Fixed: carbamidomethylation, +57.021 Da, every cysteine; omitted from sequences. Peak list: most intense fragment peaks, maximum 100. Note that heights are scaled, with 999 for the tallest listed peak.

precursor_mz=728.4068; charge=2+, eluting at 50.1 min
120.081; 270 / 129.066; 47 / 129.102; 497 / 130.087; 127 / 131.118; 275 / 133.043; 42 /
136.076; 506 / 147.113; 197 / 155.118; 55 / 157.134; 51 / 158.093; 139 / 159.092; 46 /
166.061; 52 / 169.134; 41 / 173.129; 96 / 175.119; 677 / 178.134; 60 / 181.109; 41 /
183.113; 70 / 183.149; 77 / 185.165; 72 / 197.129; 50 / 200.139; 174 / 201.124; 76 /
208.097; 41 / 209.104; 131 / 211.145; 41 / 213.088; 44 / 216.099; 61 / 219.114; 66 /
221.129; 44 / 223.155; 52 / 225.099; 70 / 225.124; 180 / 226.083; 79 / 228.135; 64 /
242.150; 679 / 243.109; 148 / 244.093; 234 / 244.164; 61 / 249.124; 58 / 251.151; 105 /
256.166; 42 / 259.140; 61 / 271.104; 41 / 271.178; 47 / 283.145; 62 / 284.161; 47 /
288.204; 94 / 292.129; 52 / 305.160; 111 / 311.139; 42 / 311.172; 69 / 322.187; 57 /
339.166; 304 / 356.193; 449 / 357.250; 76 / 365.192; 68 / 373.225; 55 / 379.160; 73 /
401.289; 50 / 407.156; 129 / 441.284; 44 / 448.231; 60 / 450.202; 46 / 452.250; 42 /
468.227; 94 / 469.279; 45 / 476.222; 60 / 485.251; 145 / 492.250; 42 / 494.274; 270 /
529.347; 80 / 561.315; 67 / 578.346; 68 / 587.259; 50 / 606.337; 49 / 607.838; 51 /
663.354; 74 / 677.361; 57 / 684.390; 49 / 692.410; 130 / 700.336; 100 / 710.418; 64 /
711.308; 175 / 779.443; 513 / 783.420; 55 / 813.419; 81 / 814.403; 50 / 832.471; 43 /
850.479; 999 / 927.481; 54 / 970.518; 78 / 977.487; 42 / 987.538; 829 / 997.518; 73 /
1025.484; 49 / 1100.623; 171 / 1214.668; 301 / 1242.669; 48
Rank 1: LQNLHASYQIIR
Estimated confidence: confident, 99%
Monoisotopic mass: 1454.7994 Da | Error: -0.2 ppm | Cleavages seen: 10 of 11 | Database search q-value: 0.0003 | Source protein: ribose-phosphate diphosphokinase (prs, Q73J53) | Protein's organism: Treponema denticola | Neutral mass: 1454.799 Da
Annotated peaks: 175.119 [y1] | 288.204 [y2] | 401.289 [y3] | 529.347 [y4] | 692.410 [y5] | 779.443 [y6] | 850.479 [y7] | 987.538 [y8] | 494.274 [y8^2+] | 1100.623 [y9] | 1214.668 [y10] | 607.838 [y10^2+] | 242.150 [b2] | 356.193 [b3] | 469.279 [b4] | 606.337 [b5] | 158.093 [y1-NH3] | 271.178 [y2-NH3] | 832.471 [y7-H2O] | 970.518 [y8-NH3] | 663.354 [y11-NH3^2+] | 225.124 [b2-NH3] | 339.166 [b3-NH3] | 452.250 [b4-NH3] | 441.284 [a4] | 578.346 [a5] | 181.109 [int. HA-CO] | 200.139 [int. NL-CO] | 209.104 [int. HA] | 223.155 [int. LH-CO] | 228.135 [int. NL] | 243.109 [int. QN] | 251.151 [int. LH] | 292.129 [int. YQ] | 322.187 [int. LHA] | 365.192 [int. NLH] | 379.160 [int. SYQ] | 450.202 [int. ASYQ] | 492.250 [int. SYQI] | 136.076 [imm. Y]

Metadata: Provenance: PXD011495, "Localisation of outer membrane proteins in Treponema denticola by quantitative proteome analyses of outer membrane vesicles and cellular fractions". The origin of the sample is Treponema denticola ATCC 35405. The digest was prepared with trypsin. Spectra from Q Exactive, fragmentation method HCD.